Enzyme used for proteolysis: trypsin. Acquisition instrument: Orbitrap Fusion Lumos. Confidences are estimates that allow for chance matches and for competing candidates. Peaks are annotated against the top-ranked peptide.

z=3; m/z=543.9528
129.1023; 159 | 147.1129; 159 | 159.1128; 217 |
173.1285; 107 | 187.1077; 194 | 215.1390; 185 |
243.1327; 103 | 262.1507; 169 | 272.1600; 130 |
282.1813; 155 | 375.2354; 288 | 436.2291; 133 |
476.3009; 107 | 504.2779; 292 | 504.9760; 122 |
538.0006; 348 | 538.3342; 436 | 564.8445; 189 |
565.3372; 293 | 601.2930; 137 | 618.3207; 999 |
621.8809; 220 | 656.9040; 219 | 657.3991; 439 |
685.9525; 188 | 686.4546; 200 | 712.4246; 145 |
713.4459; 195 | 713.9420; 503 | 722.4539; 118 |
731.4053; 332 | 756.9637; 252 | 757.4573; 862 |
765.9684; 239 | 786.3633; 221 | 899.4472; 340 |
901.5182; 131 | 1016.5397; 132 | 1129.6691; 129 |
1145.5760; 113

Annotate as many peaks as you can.
mz,ion
215.1390,a(2)
243.1327,b(2)
262.1507,y(2)
375.2354,y(3)
504.2779,y(4)
601.2930,y(5)-NH3
618.3207,y(5)
731.4053,y(6)
786.3633,b(7)
899.4472,b(8)
901.5182,y(8)
1016.5397,y(9)
1145.5760,y(10)

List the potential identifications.
LENKEN(deam)GLLNEISR [very strong, 98%]

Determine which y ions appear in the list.
y2, y3, y4, y5, y6, y8, y9 and y10.